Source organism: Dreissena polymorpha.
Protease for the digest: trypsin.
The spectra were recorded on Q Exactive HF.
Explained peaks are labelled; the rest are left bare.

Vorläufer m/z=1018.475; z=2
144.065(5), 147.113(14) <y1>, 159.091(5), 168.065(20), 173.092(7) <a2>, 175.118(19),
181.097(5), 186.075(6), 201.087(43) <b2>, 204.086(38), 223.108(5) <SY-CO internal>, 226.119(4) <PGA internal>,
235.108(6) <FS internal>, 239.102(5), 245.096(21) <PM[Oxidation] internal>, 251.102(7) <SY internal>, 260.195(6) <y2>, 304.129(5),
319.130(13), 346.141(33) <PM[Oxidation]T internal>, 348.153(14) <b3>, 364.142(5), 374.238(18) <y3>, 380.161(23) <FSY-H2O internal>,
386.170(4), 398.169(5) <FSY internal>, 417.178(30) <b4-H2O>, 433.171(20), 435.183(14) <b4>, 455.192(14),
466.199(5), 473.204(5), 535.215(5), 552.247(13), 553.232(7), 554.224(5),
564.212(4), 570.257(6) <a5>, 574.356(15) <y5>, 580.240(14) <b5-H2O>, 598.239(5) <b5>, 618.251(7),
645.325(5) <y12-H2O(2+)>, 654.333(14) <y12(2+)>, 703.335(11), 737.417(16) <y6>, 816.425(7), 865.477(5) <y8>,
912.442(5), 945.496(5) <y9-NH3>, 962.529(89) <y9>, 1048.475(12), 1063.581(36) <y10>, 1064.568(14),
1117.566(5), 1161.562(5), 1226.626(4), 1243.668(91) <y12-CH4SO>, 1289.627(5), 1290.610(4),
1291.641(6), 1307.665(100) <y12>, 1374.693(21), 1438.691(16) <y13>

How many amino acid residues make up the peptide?
18 residues long.

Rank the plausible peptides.
AEFSYMPM[Oxidation]TPGAYSINIK (prob. 99%)

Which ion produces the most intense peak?
m/z 1307.665 is assigned as y12, that is, the last 12 residues (PMTPGAYSINIK), charge 1+.

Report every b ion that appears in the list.
b2, b3, b4 and b5.

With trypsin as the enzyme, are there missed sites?
Missed sites: 0.